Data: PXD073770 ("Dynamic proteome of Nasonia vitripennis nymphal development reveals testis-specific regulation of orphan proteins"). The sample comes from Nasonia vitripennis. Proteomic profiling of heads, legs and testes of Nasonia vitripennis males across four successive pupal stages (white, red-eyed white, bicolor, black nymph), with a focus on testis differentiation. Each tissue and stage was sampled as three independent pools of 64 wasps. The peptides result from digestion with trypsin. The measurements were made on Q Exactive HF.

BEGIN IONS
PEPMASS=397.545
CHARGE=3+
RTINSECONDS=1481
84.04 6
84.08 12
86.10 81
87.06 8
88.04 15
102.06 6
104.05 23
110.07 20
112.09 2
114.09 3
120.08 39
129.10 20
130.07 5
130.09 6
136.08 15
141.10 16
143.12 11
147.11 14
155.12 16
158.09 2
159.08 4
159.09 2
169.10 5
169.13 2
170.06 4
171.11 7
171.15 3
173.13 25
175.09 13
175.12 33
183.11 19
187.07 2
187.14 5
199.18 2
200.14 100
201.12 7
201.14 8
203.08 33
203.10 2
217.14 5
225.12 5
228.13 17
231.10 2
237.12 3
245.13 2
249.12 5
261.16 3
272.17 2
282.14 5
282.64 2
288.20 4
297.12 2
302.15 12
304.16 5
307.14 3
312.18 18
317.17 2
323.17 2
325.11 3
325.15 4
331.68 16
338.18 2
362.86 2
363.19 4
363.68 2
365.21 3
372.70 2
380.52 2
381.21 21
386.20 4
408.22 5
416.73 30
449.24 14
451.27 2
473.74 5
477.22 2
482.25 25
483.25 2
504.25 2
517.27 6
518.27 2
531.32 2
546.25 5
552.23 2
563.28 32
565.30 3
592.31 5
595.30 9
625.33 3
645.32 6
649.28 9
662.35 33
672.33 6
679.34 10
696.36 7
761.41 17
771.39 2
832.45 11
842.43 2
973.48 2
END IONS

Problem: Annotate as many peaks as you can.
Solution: imm. L/I (86.10); a1 (87.06); imm. M (104.05); imm. H (110.07); imm. R-NH3 (112.09); int. AV-CO (143.12); y1-NH3 (158.09); int. AV (171.11); int. MA-CO (175.09); y1 (175.12); a2 (200.14); int. MA (203.08); int. IM-CO (217.14); y3++ (225.12); b2 (228.13); int. IM (245.13); y4++ (282.14); int. MAV (302.15); y2 (312.18); y5-NH3++ (323.17); y5++ (331.68); y6-NH3++ (372.70); y6++ (381.21); y7++ (416.73); y3 (449.24); y8-NH3++ (473.74); y8++ (482.25); y4-NH3 (546.25); y4 (563.28); y5-NH3 (645.32); y5 (662.35); y6 (761.41); y7 (832.45)

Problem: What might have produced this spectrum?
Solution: NIMAVVNHHR [99%]